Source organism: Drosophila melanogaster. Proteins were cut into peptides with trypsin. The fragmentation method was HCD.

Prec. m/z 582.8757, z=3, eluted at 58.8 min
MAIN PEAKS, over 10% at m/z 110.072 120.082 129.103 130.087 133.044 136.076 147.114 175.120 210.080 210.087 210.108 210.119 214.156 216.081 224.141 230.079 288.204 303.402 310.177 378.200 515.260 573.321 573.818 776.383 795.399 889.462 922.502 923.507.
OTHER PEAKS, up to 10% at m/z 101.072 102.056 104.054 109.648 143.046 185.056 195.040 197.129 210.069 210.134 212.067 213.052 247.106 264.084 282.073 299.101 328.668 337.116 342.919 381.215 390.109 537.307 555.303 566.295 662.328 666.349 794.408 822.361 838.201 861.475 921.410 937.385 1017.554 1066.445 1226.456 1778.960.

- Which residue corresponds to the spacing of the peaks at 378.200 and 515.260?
  The observed gap, 137.060, agrees with the residue mass of histidine (H), 137.059.

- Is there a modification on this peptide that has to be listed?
  Yes. Modification(s): carbamidomethylation on C3, carbamidomethylation on C5 and carbamidomethylation on C8.

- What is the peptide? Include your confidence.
  DNC(cam)MC(cam)EDC(cam)FHGSSK
Probability correct: 99%
Alternatives: none

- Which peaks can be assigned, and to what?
  * 147.114 = y1 +K
* 378.200 = y4 +GSS
* 515.260 = y5 +H
* 662.328 = y6 +F
* 822.361 = y7 +C(cam)
* 937.385 = y8 +D
* 1226.456 = y10 +C(cam)E
* 230.079 = b2 +DN
* 390.109 = b3 +C(cam)
* 129.103 = y1-H2O
* 130.087 = y1-NH3
* 212.067 = b2-H2O
* 213.052 = b2-NH3
* 102.056 = imm E
* 104.054 = imm M
* 110.072 = imm H
* 120.082 = imm F
* 133.044 = imm C(cam)

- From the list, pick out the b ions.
  b2 and b3.

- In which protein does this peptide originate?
  IP11337p (CG5321, Q4V6I6), residues 64 to 77; the same sequence is also encoded elsewhere (other genes: 1).

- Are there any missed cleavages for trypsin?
  No, none.